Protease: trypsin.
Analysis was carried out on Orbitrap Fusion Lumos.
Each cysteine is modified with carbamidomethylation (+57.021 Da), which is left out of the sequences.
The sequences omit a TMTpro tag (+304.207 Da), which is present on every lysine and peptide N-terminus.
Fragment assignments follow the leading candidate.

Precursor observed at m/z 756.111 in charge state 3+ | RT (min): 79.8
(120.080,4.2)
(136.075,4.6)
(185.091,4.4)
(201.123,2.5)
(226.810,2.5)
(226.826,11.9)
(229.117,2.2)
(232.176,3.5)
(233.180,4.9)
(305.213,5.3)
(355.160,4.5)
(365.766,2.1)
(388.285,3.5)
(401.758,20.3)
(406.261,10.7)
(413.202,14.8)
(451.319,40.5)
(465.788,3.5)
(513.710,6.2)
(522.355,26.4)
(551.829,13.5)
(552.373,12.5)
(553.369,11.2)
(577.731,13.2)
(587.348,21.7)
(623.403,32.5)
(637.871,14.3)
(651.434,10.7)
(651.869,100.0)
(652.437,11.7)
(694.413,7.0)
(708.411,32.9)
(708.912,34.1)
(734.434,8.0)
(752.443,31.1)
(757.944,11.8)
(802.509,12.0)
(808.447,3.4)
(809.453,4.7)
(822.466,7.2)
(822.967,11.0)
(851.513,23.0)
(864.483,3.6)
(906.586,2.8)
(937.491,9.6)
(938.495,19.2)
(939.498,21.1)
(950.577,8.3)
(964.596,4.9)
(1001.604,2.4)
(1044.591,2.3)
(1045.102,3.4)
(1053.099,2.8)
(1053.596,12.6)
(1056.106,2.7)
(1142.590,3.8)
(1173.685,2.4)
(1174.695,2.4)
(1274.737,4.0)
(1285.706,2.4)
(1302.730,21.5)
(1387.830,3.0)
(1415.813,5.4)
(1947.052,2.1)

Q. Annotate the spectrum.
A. y1 = 451.319, y2 = 522.355, y3 = 623.403, y4 = 752.443, y5 = 851.513, y6 = 964.596, b4 = 802.509, b4²⁺ = 401.758, b5²⁺ = 465.788, b6 = 1001.604, b7²⁺ = 551.829, b8 = 1173.685, b8²⁺ = 587.348, b9 = 1302.730, b9²⁺ = 651.869, b10 = 1415.813, b10²⁺ = 708.411, b11²⁺ = 757.944, b12²⁺ = 822.466, y4-H2O = 734.434, b9-NH3 = 1285.706, b13-NH3²⁺ = 864.483, a9 = 1274.737, internal ID-CO = 201.123, internal ID = 229.117, intact tag = 305.213, b10²⁺ 13C = 708.912, b12²⁺ 13C = 822.967, b8 13C = 1174.695

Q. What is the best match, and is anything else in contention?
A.
#1 RLIDQATAEIVETAK | very high, 99%

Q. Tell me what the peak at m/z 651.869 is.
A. The identity of the m/z 651.869 peak is b9²⁺: the first 9 residues (RLIDQATAE), charge 2+.

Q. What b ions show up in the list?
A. b4, b5, b6, b7, b8, b9, b10, b11 and b12.